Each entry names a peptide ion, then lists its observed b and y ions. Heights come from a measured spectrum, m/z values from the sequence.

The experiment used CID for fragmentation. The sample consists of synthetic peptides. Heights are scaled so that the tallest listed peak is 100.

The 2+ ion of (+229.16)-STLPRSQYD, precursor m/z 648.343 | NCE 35
297.11	7	y2
317.20	8	b1
334.65	2	y5++
383.18	3	y6++
392.75	28	b5++
418.25	18	b2
425.17	3	y3
436.26	12	b6++
439.72	2	y7++
490.25	10	y8++
500.29	37	b7++
512.20	12	y4
531.33	82	b3
581.82	100	b8++
628.39	28	b4
668.30	3	y5
765.35	33	y6
784.49	7	b5
871.52	3	b6
878.44	13	y7
979.48	15	y8
999.58	5	b7

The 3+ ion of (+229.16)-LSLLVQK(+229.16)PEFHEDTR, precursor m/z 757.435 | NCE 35
276.17	16	y2
343.25	1	b1
391.19	1	y3
430.29	1	b2
543.37	4	b3
620.92	15	b7++
656.45	9	b4
657.30	3	y5
733.97	11	b9++
804.36	3	y6
807.51	5	b10++
864.47	4	y12++
876.03	3	b11++
883.58	4	b6
921.01	3	y13++
933.41	1	y7
940.56	5	b12++
964.53	4	y14++
998.07	100	b13++
1030.46	8	y8
1048.59	2	b14++
1240.84	4	b7

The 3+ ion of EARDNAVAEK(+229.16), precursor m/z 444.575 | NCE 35
201.09	11	b2
236.61	3	b4++
253.16	7	y2++
288.68	66	y3++
293.63	1	b5++
329.15	9	b6++
338.22	10	y4++
357.19	9	b3
373.73	4	y5++
376.28	53	y1
378.69	50	b7++
414.20	41	b8++
430.76	11	y6++
472.22	3	b4
478.73	22	b9++
488.27	4	y7++
505.32	53	y2
566.32	4	y8++
576.36	100	y3
586.26	4	b5
601.84	9	y9++
657.30	24	b6
675.42	2	y4
756.36	26	b7
827.40	4	b8

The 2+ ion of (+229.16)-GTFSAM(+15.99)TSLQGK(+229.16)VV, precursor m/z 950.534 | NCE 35
535.31	17	b3
622.34	17	b4
631.43	33	y4
693.38	17	b5
759.49	17	y5
842.46	50	b12++
872.58	17	y6
891.99	100	b13++
959.61	17	y7
1060.66	17	y8

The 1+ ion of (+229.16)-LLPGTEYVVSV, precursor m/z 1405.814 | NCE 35
456.34	14	b2
553.39	1	b3
610.41	2	b4
711.46	5	b5
840.50	20	b6
950.48	26	y9
1003.57	35	b7
1063.57	12	y10
1102.63	75	b8
1201.70	100	b9
1288.73	33	b10

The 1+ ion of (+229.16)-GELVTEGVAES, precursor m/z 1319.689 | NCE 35
416.23	11	b2
529.32	22	b3
628.39	31	b4
692.31	1	y7
729.43	21	b5
858.48	50	b6
904.46	1	y9
915.50	54	b7
1014.57	88	b8
1085.60	66	b9
1214.65	100	b10

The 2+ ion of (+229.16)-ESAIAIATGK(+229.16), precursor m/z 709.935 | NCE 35
359.21	25	b1
359.74	3	y5++
376.28	13	y1
433.30	35	y2
446.24	23	b2
487.32	3	y8++
517.28	60	b3
534.34	60	y3
605.38	100	y4
630.37	85	b4
718.47	44	y5
789.50	88	y6
814.49	68	b6
885.52	47	b7
902.59	36	y7
973.62	16	y8
986.57	19	b8
1043.59	3	b9
1060.66	33	y9

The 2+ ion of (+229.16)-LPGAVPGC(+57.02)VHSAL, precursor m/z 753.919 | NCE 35
343.25	34	b1
427.23	11	y4
497.33	2	b3
526.30	2	y5
568.37	12	b4
609.34	75	b10++
652.85	100	b11++
667.43	100	b5
688.37	70	b12++
821.51	2	b7
840.40	70	y8
939.47	4	y9
981.54	14	b8
1010.51	2	y10
1080.61	48	b9
1164.58	48	y12

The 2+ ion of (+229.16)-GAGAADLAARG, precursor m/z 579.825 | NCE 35
287.19	5	b1
301.67	2	y6++
303.18	3	y3
358.23	5	b2
372.70	2	y8++
374.21	3	y4
401.21	1	y9++
415.25	4	b3
436.73	3	y10++
486.29	8	b4
487.30	87	y5
542.31	19	b10++
557.32	12	b5
602.33	2	y6
672.35	100	b6
673.36	28	y7
744.40	6	y8
785.44	10	b7
801.42	7	y9
856.47	11	b8
872.46	3	y10
927.51	5	b9